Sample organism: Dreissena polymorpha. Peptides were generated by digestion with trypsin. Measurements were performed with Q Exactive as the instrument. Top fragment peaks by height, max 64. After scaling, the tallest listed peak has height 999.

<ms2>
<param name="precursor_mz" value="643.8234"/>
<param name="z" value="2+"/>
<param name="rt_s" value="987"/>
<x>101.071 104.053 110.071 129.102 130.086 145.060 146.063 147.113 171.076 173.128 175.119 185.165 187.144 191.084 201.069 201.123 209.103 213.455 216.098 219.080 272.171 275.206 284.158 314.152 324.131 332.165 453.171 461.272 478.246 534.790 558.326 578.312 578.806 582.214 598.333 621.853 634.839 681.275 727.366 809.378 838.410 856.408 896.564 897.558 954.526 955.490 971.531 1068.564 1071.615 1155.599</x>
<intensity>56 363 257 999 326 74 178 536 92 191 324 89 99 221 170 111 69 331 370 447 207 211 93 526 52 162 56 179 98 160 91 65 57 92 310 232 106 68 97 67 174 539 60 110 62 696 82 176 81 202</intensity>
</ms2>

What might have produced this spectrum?
MSIVEEHGEKK (confident)

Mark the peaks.
147.113 (y1), 275.206 (y2), 461.272 (y4), 598.333 (y5), 727.366 (y6), 856.408 (y7), 955.490 (y8), 478.246 (y8++), 1068.564 (y9), 534.790 (y9++), 1155.599 (y10), 578.312 (y10++), 219.080 (b2), 332.165 (b3), 129.102 (y1-H2O), 130.086 (y1-NH3), 838.410 (y7-H2O), 201.069 (b2-H2O), 314.152 (b3-H2O), 191.084 (a2), 173.128 (internal-SI-CO), 201.123 (internal-SI), 324.131 (internal-EHG), 453.171 (internal-EEHG), 104.053 (imm. M), 110.071 (imm. H)

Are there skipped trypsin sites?
1, after K10.